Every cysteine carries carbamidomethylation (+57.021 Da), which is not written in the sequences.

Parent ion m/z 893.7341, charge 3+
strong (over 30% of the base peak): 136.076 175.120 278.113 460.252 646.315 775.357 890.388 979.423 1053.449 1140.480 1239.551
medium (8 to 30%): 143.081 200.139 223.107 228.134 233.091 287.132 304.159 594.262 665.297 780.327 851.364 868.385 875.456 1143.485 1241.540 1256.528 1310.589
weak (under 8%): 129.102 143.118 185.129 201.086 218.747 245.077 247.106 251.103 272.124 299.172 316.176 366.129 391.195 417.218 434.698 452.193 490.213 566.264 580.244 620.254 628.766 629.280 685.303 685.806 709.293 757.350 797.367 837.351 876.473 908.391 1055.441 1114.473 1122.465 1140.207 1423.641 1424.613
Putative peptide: AAEQGHADAQYNLAVSYDEGEGVER
Confidence: 99%
Modified residues: none | Formula: C112H167N33O44 | Cleavages seen: 18 of 24 | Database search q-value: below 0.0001 | Source protein: Exported protein (PMI0007, B4F2V3) | Location: 179-203 | Protein's organism: Proteus mirabilis | Order not shown by the fragments: Q4-H6, Y11-N12, G20-E21, G22-V23
Assignments: {"imm Y": 136.076, "y10": 1140.480, "b10": 979.423, "y7": 775.357, "y6": 646.315, "y4": 460.252, "y11": 1239.551, "int YN": 278.113, "y8": 890.388, "y1": 175.120, "y9": 1053.449, "y12": 1310.589, "b9": 851.364, "b8": 780.327, "b12": 1256.528, "b2": 143.081, "int SY-28": 223.107, "int NL": 228.134, "int NL-28": 200.139, "b7": 665.297, "b6": 594.262, "y2": 304.159, "y2-17": 287.132, "int SY-18": 233.091, "int NLA": 299.172, "b13^2 isotope": 685.806, "int YNL": 391.195, "int LA": 185.129, "y7-18": 757.350, "a6": 566.264, "int AE": 201.086, "int SYD": 366.129, "b10^2": 490.213, "y10-18": 1122.465, "b12-17^2": 620.254, "b12^2": 628.766, "b3": 272.124, "int SY": 251.103, "b13^2": 685.303, "int DE": 245.077}

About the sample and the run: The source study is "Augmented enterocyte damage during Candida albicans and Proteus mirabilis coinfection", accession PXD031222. The study's record names Candida albicans and Proteus mirabilis HI4320. Recorded for this sample: strain: HI4320; medium: KBM cell culture medium; treatment: none (unconditioned medium); time: 5 h. The peptides result from digestion with trypsin. Spectra were acquired on Q Exactive HF.